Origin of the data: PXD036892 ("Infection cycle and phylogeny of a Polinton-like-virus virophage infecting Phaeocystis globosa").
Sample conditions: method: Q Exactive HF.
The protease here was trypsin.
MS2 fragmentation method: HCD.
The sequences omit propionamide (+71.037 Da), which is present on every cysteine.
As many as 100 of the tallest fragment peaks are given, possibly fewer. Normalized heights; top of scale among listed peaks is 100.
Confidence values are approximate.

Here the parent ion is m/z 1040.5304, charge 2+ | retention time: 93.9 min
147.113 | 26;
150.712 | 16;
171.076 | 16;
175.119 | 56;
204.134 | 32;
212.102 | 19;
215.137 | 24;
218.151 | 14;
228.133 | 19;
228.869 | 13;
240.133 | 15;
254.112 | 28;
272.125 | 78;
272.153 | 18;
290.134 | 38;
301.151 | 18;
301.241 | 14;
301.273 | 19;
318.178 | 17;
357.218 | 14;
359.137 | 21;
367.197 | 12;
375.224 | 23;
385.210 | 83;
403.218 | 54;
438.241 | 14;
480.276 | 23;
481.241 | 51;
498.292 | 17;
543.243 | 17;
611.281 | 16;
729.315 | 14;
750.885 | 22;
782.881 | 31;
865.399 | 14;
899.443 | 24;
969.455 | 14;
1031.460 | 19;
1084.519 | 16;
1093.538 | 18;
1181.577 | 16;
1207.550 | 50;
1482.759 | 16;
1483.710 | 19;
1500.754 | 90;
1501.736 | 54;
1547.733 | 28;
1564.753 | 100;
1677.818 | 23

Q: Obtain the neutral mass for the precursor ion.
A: With 1.00728 as the proton mass, (m/z − 1.00728) × 2 = 2079.046 Da.

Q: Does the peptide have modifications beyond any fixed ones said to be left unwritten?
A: Yes, record oxidation on M8.

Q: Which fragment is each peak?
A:
- 147.113: y1 +K
- 204.134: y2 +G
- 318.178: y3 +N
- 481.241: y4 +Y
- 1093.538: y10
- 1564.753: y14
- 782.881: y14++
- 1677.818: y15 +L
- 290.134: b3 +TST
- 403.218: b4 +I
- 1500.754: b14
- 750.885: b14++
- 301.151: y3-NH3
- 1547.733: y14-NH3
- 171.076: b2-H2O
- 272.125: b3-H2O
- 385.210: b4-H2O
- 498.292: b5-H2O
- 1482.759: b14-H2O
- 1483.710: b14-NH3
- 375.224: a4
- 212.102: internal-PN
- 215.137: internal-TI
- 359.137: internal-PNM(ox)

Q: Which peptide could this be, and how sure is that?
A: TSTILPNM(ox)IGHTFAVYNGK
Est. probability: 0.99
Competing matches: n/a

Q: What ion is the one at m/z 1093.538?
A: mz=1093.538; ion=y10; description=the last 10 residues (GHTFAVYNGK), charge 1+

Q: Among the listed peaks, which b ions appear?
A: b3, b4 and b14.